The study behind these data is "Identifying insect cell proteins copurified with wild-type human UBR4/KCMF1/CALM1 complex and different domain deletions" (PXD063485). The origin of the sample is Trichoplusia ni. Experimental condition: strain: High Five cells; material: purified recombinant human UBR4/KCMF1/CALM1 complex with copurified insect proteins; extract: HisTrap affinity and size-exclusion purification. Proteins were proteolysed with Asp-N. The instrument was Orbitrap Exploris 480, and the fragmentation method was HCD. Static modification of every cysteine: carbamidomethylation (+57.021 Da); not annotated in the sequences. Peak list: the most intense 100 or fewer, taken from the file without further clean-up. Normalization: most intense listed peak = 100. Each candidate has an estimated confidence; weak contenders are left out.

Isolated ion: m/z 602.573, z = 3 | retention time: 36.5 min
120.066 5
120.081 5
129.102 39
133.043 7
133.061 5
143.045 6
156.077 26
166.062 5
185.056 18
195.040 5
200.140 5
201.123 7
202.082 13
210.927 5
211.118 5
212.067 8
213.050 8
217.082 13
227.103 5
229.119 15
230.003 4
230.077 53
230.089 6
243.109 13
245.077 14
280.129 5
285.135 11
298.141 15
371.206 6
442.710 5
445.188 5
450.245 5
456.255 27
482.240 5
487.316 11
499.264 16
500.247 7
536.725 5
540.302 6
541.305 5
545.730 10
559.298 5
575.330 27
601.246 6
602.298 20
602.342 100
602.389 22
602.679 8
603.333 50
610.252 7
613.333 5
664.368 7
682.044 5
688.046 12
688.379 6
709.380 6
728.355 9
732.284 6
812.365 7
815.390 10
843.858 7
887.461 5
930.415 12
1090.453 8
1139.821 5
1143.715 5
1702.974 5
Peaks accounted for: 133.043 = Imm-C(cam); 156.077 = y(1); 202.082 = a(2); 212.067 = b(2)-18; 213.050 = b(2)-17; 230.077 = b(2); 243.109 = y(2); 371.206 = y(3); 482.240 = y(4)-18; 500.247 = y(4); 536.725 = y(9)-18^2; 545.730 = y(9)^2; 610.252 = y(10)^2; 613.333 = y(5); 728.355 = y(6); 732.284 = y(12)^2; 815.390 = y(7); 930.415 = y(8); 1090.453 = y(9)
Peptide call: DNIDEECDSDLEKSH
Assignment confidence: 0.99
PTMs: only the fixed ones | Elemental formula: C70H108N20O34S | Calculated mass: 1804.7058 Da | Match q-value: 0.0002 | Species: Trichoplusia ni | Order taken from the database: D1-N2, D4-E5